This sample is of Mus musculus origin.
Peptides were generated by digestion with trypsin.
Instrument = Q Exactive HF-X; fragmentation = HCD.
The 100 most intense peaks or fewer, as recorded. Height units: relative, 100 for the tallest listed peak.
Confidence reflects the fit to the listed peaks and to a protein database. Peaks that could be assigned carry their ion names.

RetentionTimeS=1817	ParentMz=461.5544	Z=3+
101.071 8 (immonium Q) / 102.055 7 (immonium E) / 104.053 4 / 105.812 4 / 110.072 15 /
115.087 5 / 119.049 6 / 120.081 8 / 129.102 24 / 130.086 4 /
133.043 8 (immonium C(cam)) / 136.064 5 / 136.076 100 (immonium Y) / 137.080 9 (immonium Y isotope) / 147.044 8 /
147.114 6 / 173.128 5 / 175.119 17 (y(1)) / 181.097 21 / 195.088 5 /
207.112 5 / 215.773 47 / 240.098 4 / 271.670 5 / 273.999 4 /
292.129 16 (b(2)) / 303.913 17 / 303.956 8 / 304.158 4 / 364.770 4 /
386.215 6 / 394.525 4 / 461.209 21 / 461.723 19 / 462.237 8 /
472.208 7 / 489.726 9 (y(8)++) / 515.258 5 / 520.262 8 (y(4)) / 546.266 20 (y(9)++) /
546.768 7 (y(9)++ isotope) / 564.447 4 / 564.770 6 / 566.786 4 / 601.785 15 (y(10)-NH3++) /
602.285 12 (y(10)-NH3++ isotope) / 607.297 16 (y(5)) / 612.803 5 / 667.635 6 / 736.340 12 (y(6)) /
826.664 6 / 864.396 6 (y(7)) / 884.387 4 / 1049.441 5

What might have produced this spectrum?
YQLNQESC(+57.02)GKR
Assignment confidence: confident

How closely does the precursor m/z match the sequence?
The computed m/z is 461.5542; the error is therefore +0.4 ppm.

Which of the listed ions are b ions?
b2.

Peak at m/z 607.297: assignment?
The signal at m/z 607.297 is annotated y(5): the last 5 residues (SCGKR), charge 1+.